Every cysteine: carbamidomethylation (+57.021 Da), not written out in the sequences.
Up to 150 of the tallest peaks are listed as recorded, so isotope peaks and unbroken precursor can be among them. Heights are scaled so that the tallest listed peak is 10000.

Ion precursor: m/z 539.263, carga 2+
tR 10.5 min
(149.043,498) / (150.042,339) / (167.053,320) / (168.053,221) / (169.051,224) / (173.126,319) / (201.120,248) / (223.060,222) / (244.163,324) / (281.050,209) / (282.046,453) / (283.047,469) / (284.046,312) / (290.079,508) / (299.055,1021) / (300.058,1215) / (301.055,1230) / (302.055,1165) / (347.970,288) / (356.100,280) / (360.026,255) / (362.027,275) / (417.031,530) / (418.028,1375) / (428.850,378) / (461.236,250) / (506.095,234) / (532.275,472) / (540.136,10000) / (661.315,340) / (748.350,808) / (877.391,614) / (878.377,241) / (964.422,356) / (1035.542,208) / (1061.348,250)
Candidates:
#1 LSESEAANTR [confident]
PTMs: none; Molecular formula: C42H72N14O19; Share of listed intensity explained: 13%; Cleavages seen: 6 of 9; Precursor neutral mass: 1076.511 Da; Order not shown by the fragments: A7-R10
Annotation: 461.236 y4, 532.275 y5, 661.315 y6, 748.350 y7, 877.391 y8, 964.422 y9, 201.120 b2, 173.126 a2

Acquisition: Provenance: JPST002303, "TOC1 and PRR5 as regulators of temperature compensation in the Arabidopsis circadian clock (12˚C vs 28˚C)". The biological source of the sample is Arabidopsis thaliana. Proteins were subjected to digestion with trypsin. The measurements used Orbitrap Exploris 480 as the mass spectrometer and HCD for fragmentation.